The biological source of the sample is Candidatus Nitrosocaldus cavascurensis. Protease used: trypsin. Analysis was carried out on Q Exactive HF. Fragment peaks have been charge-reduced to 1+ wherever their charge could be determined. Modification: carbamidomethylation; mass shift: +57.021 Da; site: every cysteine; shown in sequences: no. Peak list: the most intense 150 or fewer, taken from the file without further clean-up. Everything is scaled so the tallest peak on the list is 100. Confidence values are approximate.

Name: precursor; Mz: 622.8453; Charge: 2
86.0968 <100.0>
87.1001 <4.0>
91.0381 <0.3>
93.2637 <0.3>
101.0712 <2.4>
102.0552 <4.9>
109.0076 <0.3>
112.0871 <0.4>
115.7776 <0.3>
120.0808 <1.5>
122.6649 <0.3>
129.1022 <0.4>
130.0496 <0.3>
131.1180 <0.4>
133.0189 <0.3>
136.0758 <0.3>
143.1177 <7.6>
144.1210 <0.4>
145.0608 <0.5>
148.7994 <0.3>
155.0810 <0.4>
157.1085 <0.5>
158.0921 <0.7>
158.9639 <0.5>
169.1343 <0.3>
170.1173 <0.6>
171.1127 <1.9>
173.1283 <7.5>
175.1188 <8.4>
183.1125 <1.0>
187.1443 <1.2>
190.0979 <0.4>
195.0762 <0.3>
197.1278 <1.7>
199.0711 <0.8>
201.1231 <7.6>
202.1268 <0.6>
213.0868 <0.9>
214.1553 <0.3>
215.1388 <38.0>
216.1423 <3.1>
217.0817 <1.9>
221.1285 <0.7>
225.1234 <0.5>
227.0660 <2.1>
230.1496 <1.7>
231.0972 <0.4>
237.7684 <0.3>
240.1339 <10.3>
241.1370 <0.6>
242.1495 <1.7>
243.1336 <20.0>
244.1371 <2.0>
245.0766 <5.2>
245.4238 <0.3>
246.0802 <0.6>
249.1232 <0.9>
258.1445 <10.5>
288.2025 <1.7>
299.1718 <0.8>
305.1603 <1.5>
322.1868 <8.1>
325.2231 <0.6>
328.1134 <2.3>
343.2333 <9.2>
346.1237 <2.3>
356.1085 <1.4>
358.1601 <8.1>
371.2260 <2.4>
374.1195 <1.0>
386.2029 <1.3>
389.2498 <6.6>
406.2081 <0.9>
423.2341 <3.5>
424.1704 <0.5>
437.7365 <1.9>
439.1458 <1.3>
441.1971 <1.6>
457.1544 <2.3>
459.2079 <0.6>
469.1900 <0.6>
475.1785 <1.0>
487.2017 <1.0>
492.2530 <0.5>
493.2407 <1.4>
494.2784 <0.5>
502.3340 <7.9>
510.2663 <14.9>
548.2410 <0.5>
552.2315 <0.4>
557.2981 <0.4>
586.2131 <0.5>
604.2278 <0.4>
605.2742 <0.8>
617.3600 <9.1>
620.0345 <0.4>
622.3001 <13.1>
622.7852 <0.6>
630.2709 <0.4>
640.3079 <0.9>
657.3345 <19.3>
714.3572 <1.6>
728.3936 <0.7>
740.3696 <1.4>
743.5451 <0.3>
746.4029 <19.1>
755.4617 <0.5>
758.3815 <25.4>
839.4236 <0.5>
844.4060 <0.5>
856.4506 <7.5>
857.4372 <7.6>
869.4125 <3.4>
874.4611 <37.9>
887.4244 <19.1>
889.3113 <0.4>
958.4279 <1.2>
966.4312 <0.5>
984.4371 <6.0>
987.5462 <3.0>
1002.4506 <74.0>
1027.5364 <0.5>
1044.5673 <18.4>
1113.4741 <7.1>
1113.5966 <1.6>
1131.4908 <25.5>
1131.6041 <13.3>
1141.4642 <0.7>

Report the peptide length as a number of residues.
The peptide has 11 residues.

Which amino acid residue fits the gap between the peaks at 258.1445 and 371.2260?
Peak-to-peak difference 113.0815; matches leucine or isoleucine (L/I), residue mass 113.0841.

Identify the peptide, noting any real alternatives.
* ISGIQEDITLR: 0.99

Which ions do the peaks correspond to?
86.0968 imm(L/I), 215.1388 IT internal, 874.4611 y7, 746.4029 y6, 1044.5673 y9, 1131.6041 y10, 258.1445 b3, 240.1339 b3-18, 343.2333 a4, 617.3600 y5, 175.1188 y1, 358.1601 EDI internal, 502.3340 y4, 143.1177 GI-28 internal, 201.1231 b2, 857.4372 y7-17, 173.1283 a2, 389.2498 y3, 245.0766 ED internal, 102.0552 imm(E), 87.1001 imm(L/I) M+1, 216.1423 IT internal M+1, 987.5462 y8, 371.2260 b4, 101.0712 imm(Q), 227.0660 ED-18 internal, 217.0817 ED-28 internal, 171.1127 GI internal, 437.7365 y7^2, 230.1496 a3, 242.1495 IQ internal, 197.1278 IT-18 internal, 288.2025 y2, 1113.5966 y10-18, 386.2029 SGIQ internal, 187.1443 IT-28 internal, 183.1125 b2-18, 299.1718 GIQ internal, 158.0921 y1-17, 728.3936 y6-18, 202.1268 b2 M+1, 459.2079 EDIT internal, 241.1370 b3-18 M+1, 246.0802 ED internal M+1, 1027.5364 y9-17, 157.1085 y1-18, 494.2784 y8^2, 145.0608 SG internal, 144.1210 GI-28 internal M+1, 112.0871 imm(R-17), 557.2981 y10-18^2, 214.1553 IQ-28 internal

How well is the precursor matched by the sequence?
By calculation the m/z is 622.8459, which means an error of -0.9 ppm.

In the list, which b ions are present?
b2, b3 and b4.

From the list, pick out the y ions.
y1, y2, y3, y4, y5, y6, y7, y8, y9 and y10.